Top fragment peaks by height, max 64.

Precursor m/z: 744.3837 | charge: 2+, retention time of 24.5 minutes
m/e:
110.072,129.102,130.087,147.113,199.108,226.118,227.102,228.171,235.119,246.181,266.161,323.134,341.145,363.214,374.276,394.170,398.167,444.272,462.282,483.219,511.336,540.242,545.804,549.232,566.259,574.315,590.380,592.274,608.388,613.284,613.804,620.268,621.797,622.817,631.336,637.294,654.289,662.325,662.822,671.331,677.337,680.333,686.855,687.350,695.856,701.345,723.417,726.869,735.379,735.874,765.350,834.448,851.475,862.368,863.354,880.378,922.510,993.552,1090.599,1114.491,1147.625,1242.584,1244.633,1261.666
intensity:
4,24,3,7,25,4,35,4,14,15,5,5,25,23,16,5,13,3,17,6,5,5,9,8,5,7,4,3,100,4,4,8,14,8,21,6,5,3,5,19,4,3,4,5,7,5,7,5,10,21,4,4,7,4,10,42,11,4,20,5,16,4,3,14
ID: PENGPAAQDPHKVK
Conf.: 0.99
Molecular formula: C64H102N20O21
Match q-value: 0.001
Source protein: 2-oxoglutarate dehydrogenase complex component E1 (Ogdh, Q60597)
Organism: Mus musculus
Neutral mass: 1486.753 Da
Order taken from the database: none
Interpreted peaks: 110.072 = imm. H; 129.102 = y1-H2O; 130.087 = y1-NH3; 147.113 = y1; 199.108 = a2; 226.118 = int GPA; 227.102 = b2; 228.171 = y2-H2O; 235.119 = int PH; 246.181 = y2; 266.161 = int HK; 323.134 = b3-H2O; 341.145 = b3; 363.214 = int PHK; 374.276 = y3; 398.167 = b4; 462.282 = int PHKV; 483.219 = int PAAQD; 511.336 = y4; 545.804 = y10++; 549.232 = b6-NH3; 566.259 = b6; 574.315 = y11++; 608.388 = y5; 613.284 = b12-NH3++; 620.268 = b7-NH3; 621.797 = b12++; 622.817 = y12-NH3++; 631.336 = y12++; 637.294 = b7; 662.325 = b13-H2O++; 662.822 = b13-NH3++; 671.331 = b13++; 686.855 = y13-H2O++; 687.350 = y13-NH3++; 695.856 = y13++; 723.417 = y6; 735.379 = parent-H2O++; 735.874 = parent-NH3++; 765.350 = b8; 834.448 = y7-NH3; 851.475 = y7; 862.368 = b9-H2O; 863.354 = b9-NH3; 880.378 = b9; 922.510 = y8; 993.552 = y9; 1090.599 = y10; 1114.491 = b11; 1147.625 = y11; 1242.584 = b12; 1244.633 = y12-NH3; 1261.666 = y12

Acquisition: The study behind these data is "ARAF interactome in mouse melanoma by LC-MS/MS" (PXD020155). The material is from Mus musculus. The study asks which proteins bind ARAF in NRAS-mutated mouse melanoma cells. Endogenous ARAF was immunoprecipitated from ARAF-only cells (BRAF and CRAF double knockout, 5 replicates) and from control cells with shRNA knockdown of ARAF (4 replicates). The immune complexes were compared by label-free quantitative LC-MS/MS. The proteins underwent trypsin digestion. Acquisition: HCD on Q Exactive HF-X.